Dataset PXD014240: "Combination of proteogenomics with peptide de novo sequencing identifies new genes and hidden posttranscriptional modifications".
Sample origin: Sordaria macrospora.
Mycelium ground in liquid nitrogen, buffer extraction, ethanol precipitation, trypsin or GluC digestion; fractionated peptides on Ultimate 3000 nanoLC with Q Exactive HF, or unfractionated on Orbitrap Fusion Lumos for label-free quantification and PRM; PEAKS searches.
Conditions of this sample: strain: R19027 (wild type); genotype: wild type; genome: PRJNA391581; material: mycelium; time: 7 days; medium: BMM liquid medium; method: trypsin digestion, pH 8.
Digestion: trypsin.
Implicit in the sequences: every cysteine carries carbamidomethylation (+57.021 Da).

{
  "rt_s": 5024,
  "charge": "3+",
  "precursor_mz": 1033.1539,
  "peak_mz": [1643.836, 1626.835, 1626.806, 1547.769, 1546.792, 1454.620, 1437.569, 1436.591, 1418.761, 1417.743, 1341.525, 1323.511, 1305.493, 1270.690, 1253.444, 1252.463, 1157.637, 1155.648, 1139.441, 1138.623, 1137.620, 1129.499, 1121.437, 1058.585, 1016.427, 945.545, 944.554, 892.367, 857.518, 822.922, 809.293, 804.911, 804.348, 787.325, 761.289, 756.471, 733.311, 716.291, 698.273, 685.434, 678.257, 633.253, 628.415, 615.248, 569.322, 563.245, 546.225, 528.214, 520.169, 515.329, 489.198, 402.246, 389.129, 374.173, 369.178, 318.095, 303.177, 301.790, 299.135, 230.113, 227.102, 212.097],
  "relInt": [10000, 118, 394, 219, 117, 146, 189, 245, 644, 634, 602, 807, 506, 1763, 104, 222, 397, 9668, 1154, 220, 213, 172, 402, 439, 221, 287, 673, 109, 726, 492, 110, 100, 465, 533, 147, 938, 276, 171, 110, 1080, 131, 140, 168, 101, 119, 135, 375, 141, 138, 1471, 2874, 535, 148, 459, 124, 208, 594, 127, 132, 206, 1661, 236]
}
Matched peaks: y15 (1643.836), y11 (1155.648), int(PEFD) (489.198), int(PE) (227.102), y4 (515.329), b11 (1139.441), y6 (685.434), y7 (756.471), b13-H2O (1323.511), y8 (857.518), y9 (944.554), y13 (1417.743), b13 (1341.525), y2 (303.177), y3 (402.246), b8-H2O (804.348), int(PEF) (374.173), y10 (1058.585), b11-H2O (1121.437), y15-NH3 (1626.806), b5-NH3 (546.225), b7-H2O (733.311), b14-H2O (1436.591), y11-NH3 (1138.623), int(SDD) (318.095), b2 (230.113), b14-NH3 (1437.569), y5 (628.415), int(ASDD) (389.129), b14 (1454.620), b6-NH3 (633.253), b5 (563.245), int(PNS) (299.135), y11-H2O^2 (569.322), y14 (1546.792), b9-NH3 (892.367)
First choice: QTTMTSTASDDMAIPEFDPNSTAGILVQR
Certainty: 99%
Alternatives: none found
Formula: C129H209N35O49S2
Calculated mass: 3096.4380 Da
Mass error: +0.6 ppm
Cleavages seen: 17 of 28
Protein: PH domain-containing protein (SMACR_06313, A0A8S9A2Y7)
Organism: Sordaria macrospora
Order not shown by the fragments: Q1-T2, T3-T5, S6-D11, M12-A13, F17-D18, Q28-R29